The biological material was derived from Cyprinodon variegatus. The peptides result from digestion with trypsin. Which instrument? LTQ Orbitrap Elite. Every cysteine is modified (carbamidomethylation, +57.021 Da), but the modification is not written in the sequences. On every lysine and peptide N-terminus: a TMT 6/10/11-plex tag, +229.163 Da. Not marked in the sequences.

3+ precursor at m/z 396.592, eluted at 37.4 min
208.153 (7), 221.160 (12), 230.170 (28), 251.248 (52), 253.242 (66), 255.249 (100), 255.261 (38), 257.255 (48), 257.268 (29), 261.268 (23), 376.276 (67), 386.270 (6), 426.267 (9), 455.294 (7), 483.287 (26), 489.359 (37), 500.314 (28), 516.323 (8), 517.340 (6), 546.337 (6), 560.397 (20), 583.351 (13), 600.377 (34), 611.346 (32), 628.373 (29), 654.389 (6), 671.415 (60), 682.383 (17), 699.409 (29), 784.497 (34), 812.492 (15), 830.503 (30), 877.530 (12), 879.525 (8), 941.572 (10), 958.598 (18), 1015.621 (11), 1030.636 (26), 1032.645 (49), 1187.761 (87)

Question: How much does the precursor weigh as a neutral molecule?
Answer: Using (m/z − 1.00728) × 3, the mass is 1186.754 Da.

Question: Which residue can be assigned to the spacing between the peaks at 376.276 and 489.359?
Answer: The residue mass of leucine or isoleucine (L/I) is 113.084, which matches the gap of 113.083.

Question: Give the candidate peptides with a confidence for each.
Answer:
1. RGGQALK 99%

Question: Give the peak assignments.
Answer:
m/z 376.28: y1
m/z 489.36: y2
m/z 560.40: y3
m/z 386.27: b1
m/z 500.31: b3
m/z 628.37: b4
m/z 699.41: b5
m/z 812.49: b6
m/z 426.27: b2-NH3
m/z 483.29: b3-NH3
m/z 611.35: b4-NH3
m/z 682.38: b5-NH3
m/z 600.38: a4
m/z 671.42: a5
m/z 784.50: a6
m/z 1187.76: precursor
m/z 230.17: intact tag

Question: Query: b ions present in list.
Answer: b1, b3, b4, b5 and b6.

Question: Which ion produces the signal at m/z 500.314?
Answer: The signal at m/z 500.314 is annotated b3: the first 3 residues (RGG), charge 1+.